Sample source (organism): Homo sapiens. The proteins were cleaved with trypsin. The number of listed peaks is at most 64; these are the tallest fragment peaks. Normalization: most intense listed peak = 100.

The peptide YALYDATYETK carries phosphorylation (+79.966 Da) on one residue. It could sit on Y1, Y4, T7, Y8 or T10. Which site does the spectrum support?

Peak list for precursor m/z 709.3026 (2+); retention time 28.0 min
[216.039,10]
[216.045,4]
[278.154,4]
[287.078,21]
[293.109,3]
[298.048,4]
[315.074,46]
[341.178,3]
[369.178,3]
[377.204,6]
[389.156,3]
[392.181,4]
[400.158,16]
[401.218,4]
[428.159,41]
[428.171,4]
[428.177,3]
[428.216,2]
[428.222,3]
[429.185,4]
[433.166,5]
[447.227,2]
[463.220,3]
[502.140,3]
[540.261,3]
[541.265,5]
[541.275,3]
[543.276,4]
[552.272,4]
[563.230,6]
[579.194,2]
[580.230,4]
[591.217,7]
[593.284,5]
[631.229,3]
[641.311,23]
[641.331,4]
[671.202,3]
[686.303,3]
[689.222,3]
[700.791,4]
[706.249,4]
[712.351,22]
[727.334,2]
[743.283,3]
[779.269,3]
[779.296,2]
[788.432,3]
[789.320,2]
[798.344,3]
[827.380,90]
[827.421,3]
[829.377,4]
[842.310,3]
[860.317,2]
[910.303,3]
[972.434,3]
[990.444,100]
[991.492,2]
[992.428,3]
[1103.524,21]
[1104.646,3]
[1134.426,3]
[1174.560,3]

Placement on Y1 fits b2 at 315.074, b3 at 428.159 and y8 at 990.444; placement on Y4 does not. Modification at Y1 explains b2 at 315.074, y7 at 827.380 and y8 at 990.444; modification at T7 does not. Putting the modification on Y1 matches b2 at 315.074, y7 at 827.380 and y8 at 990.444; putting it on Y8 does not. The site is Y1, that is, Y[Phospho]ALYDATYETK.

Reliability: 99%
Explained peaks: y8 (990.444), y7 (827.380), b2 (315.074), b3 (428.159), y5 (641.311), y6 (712.351), a2 (287.078), y9 (1103.524), a3 (400.158), a1 (216.039), b4 (591.217), a4 (563.230), y3 (377.204), b5 (706.249), precursor-NH3²⁺ (700.791), y9²⁺ (552.272), LYD internal (392.181), y10 (1174.560), y4 (540.261), y8-H2O (972.434), ALYD internal (463.220), b7-H2O (860.317)